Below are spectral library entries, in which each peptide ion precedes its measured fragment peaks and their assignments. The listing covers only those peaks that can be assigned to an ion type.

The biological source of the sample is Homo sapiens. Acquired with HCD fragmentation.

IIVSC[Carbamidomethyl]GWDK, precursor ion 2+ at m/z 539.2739
851.369	100.0 <y7>;
199.180	88.0 <a2>;
752.302	49.1 <y6>;
227.175	30.0 <b2>;
964.452	13.1 <y8>;
129.102	12.6 <y1-H2O>;
665.270	11.2 <y5>;
505.240	10.2 <y4>;
147.112	8.0 <y1>;
262.140	4.9 <y2>;
448.222	4.4 <y3>;
305.091	4.1 <SC[Carbamidomethyl]G internal>;
519.163	4.1 <C[Carbamidomethyl]GWD internal>;
404.140	3.1 <C[Carbamidomethyl]GW internal>
Est. probability: 99%

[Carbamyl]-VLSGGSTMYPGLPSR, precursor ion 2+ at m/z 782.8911
626.362	100.0 <y6>;
789.426	61.8 <y7>;
359.204	46.8 <y3>;
256.166	37.5 <b2>;
136.076	33.0 <immonium Y>;
1309.617	28.2 <y13>;
457.241	27.5 <b5>;
183.149	27.1 <LP-CO internal>;
143.082	26.8 <b1>;
175.119	25.1 <y1>;
920.466	22.2 <y8>;
211.144	21.7 <LP internal>;
1222.588	21.2 <y12>;
1165.566	15.6 <y11>;
1021.515	15.3 <y9>;
382.208	13.6 <b4-H2O>;
343.197	13.1 <b3>;
1108.548	12.2 <y10>;
758.351	11.9 <b8-H2O>;
315.166	11.4 <LSGG internal>;
342.177	10.6 <y3-NH3>;
400.218	7.1 <b4>
Est. probability: 99%